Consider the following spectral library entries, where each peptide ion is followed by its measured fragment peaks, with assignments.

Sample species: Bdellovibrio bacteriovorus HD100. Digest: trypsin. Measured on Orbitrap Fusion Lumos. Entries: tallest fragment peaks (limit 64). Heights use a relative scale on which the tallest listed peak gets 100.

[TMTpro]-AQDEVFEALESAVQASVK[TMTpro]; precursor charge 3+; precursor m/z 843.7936
120.080=12 <imm F>
185.127=4 <int. AL>
200.103=4 <int. QA>
201.086=5 <int. EA>
226.822=24
228.134=6 <int. VQ>
242.457=2
243.133=6 <int. LE>
270.108=3
277.118=27 <int. FE>
299.171=2 <int. AVQ>
312.155=7 <int. LES-H2O>
314.170=3 <int. EAL>
330.166=3 <int. LES>
348.155=11 <int. FEA>
369.176=3
374.692=11
376.186=3 <int. EVF>
376.250=5 <b(1)>
383.191=5
388.290=3
409.756=7 <y(5)-H2O++>
410.229=3
424.227=31
450.316=3
451.319=70 <y(1)>
497.761=55
504.310=4 <b(2)>
550.388=26 <y(2)>
562.282=61
597.800=58
619.337=11 <b(3)>
619.393=2
637.419=56 <y(3)>
654.342=11
654.846=11
690.448=3 <y(4)-H2O>
708.456=41 <y(4)>
718.860=2
737.727=2
745.442=2
748.380=39 <b(4)>
818.506=5 <y(5)-H2O>
819.494=14 <y(5)-NH3>
829.441=4 <b(5)-H2O>
836.512=27 <y(5)>
846.442=5
847.446=100 <b(5)>
935.583=14 <y(6)>
947.485=4
994.516=19 <b(6)>
1006.615=2 <y(7)>
1093.655=3 <y(8)>
1123.556=24 <b(7)>
1139.979=2
1194.594=30 <b(8)>
1222.700=3 <y(9)>
1237.809=2
1307.679=6 <b(9)>
1436.721=3 <b(10)>
1577.782=3
1853.855=3
Confidence: 0.99

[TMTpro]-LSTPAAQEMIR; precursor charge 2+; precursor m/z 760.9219
226.825=21
230.170=6
232.176=2
233.179=2
258.108=2
271.176=4 <y(2)-NH3>
288.202=2 <y(2)>
305.214=11 <intact tag>
329.145=2 <int. AQE>
352.219=2
368.193=5 <int. PAAQ>
387.737=5
389.149=1 <int. QEM>
390.303=12 <a(1)>
402.217=3 <y(3)-NH3>
418.298=25 <b(1)>
419.242=12 <y(3)>
423.256=8
424.221=2
451.319=4
475.319=2
487.283=3
497.235=6 <int. PAAQE>
505.330=12 <b(2)>
548.287=2 <y(4)>
551.807=7
578.383=3 <a(3)>
579.376=1
588.367=4 <b(3)-H2O>
605.322=1
606.377=22 <b(3)>
628.275=3 <int. PAAQEM>
659.313=2 <y(5)-NH3>
676.347=3 <y(5)>
692.460=1
728.935=5
738.908=8
746.476=2 <a(5)>
747.384=3 <y(6)>
751.919=8 <parent-H2O++>
774.467=10 <b(5)>
818.413=2 <y(7)>
845.504=12 <b(6)>
898.444=5 <y(8)-NH3>
915.470=32 <y(8)>
972.494=3
973.568=5 <b(7)>
1016.514=9 <y(9)>
1059.533=1
1102.602=9 <b(8)>
1103.549=39 <y(10)>
1216.633=8
1233.647=4 <b(9)>
1270.646=2
1273.665=1
1284.776=1
1288.666=8
1291.679=13
1342.681=12
1346.700=8
1359.704=65
1360.704=100
1363.715=96
1365.722=78
Confidence: 0.99

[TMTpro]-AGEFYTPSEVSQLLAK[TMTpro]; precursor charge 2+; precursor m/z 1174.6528
165.921=4
171.948=4
176.706=4
226.821=100
233.323=4
336.566=5
338.287=4
376.251=8 <b(1)>
451.318=14 <y(1)>
522.355=12 <y(2)>
562.311=10 <b(3)>
635.440=5 <y(3)>
671.646=5
709.377=9 <b(4)>
748.525=5 <y(4)>
802.483=4
816.107=4
872.450=9 <b(5)>
973.491=10 <b(6)>
1102.564=8
1156.219=6
1375.812=6 <y(10)>
1426.167=5
1626.964=4
Confidence: 0.99

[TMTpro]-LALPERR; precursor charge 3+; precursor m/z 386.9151
166.113=13 <y(2)++>
175.119=48 <y(1)>
225.042=5
226.811=10
226.827=43
227.103=7 <int. PE>
230.172=6
258.166=7
270.648=14 <y(4)-NH3++>
279.161=23 <y(4)++>
285.008=8
299.061=34
305.215=9 <intact tag>
314.192=8 <y(2)-NH3>
331.220=8 <y(2)>
355.070=47
371.223=5 <y(6)++>
383.203=15 <int. PER>
390.305=8 <a(1)>
401.214=11
418.298=64 <b(1)>
427.763=9
443.234=7 <y(3)-NH3>
489.336=100 <b(2)>
490.787=8
497.283=11
499.298=33
499.800=41
501.304=36
501.812=22
514.298=12
515.294=13
540.288=68 <y(4)-NH3>
557.314=37 <y(4)>
585.334=8
602.418=11 <b(3)>
608.158=4
610.366=4
653.371=11 <y(5)-NH3>
669.885=4
669.958=4
670.401=5 <y(5)>
681.403=7
724.411=28 <y(6)-NH3>
741.437=19 <y(6)>
745.394=4
824.481=4
837.492=9
841.491=9
Confidence: 0.95

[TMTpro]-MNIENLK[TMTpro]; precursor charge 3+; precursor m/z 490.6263
183.113=5
200.139=5
204.633=1
226.082=4 <int. EN-H2O>
226.822=12
230.170=4
244.092=2 <int. EN>
275.652=1
282.706=1 <y(2)++>
294.144=2
305.214=8 <intact tag>
309.683=5
318.197=1
322.701=2
332.194=1
348.256=6
388.288=5
408.259=3 <a(1)>
435.251=1
436.254=28 <b(1)>
450.316=3
451.319=65 <y(1)>
461.304=1
522.302=8 <a(2)>
546.394=1 <y(2)-H2O>
549.294=4
550.297=100 <b(2)>
552.293=1
564.403=15 <y(2)>
574.386=3
635.386=14 <a(3)>
661.419=8 <y(3)-NH3>
663.381=31 <b(3)>
678.445=18 <y(3)>
689.411=1
764.429=2 <a(4)>
772.452=4
775.394=1 <b(4)-NH3>
789.475=2 <y(4)-H2O>
790.461=5 <y(4)-NH3>
792.423=14 <b(4)>
807.487=3 <y(4)>
878.476=2 <a(5)>
889.439=1 <b(5)-NH3>
906.466=9 <b(5)>
Confidence: 0.95

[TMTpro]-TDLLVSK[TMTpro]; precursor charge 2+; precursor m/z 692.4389
226.819=39
226.834=4
230.170=24
232.177=6
233.180=15
248.194=3
252.134=8
305.214=24 <intact tag>
323.226=7
342.201=3 <int. DLL>
362.236=3
378.268=3 <a(1)>
388.288=15
406.262=21 <b(1)>
436.763=4
439.722=3
441.271=3 <int. DLLV>
449.304=4
451.320=52 <y(1)>
461.305=4
477.296=4
517.260=3
521.289=81 <b(2)>
538.352=84 <y(2)>
550.391=4
560.333=4
577.342=4
578.349=23
593.346=5
606.378=10 <a(3)>
616.359=3 <b(3)-H2O>
634.372=59 <b(3)>
637.420=51 <y(3)>
661.423=4
670.426=3
683.436=14 <parent-H2O++>
703.454=4
719.462=15 <a(4)>
741.376=3
745.418=4
746.443=11
747.457=95 <b(4)>
750.504=26 <y(4)>
796.496=4
818.534=5 <a(5)>
846.525=75 <b(5)>
863.588=35 <y(5)>
915.548=6 <b(6)-H2O>
933.555=15 <b(6)>
960.588=3
978.617=15 <y(6)>
1073.629=4
1079.660=12
1151.700=4
1152.695=5
1154.084=3
1154.702=13
1204.726=7
1205.717=9
1208.728=10
1222.735=76
1223.734=100
1226.743=79
1228.752=84
Confidence: 0.99